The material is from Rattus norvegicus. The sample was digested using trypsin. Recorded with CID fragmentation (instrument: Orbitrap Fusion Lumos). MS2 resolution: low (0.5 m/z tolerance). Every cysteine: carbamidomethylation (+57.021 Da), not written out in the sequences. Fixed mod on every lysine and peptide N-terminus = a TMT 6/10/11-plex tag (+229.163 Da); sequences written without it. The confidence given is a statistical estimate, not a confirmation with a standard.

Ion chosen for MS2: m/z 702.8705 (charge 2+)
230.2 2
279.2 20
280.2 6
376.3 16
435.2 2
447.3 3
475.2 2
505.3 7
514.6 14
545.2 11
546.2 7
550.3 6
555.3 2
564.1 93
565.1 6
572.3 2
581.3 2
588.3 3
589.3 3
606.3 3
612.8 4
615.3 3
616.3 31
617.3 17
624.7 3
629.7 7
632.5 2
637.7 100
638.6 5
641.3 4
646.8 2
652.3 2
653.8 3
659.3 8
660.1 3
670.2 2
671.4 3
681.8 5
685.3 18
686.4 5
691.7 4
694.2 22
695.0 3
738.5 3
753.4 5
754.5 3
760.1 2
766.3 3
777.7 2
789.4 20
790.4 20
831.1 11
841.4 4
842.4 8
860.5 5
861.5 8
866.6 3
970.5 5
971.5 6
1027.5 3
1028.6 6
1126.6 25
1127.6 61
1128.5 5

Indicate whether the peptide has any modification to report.
None.

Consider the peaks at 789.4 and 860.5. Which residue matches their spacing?
gap=71.1; residue=alanine (A); residue mass=71.0

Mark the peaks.
279.2 [y2]; 435.2 [y4]; 545.2 [b2]; 564.1 [y5]; 565.1 [y5 isotope]; 588.3 [a3]; 616.3 [b3]; 685.3 [a4]; 789.4 [y8]; 841.4 [b6]; 842.4 [y9-H2O]; 860.5 [y9]; 970.5 [b7]; 1027.5 [b8]; 1028.6 [y10-H2O]; 1126.6 [b9]

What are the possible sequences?
EWAPGAEGVFL
Chance of being right: 99%

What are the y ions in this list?
y2, y4, y5, y8 and y9.

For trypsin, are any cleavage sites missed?
There are none.

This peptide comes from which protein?
1,4-alpha-glucan branching enzyme (Gbe1, A0A0G2JTB2), residues 90 to 100.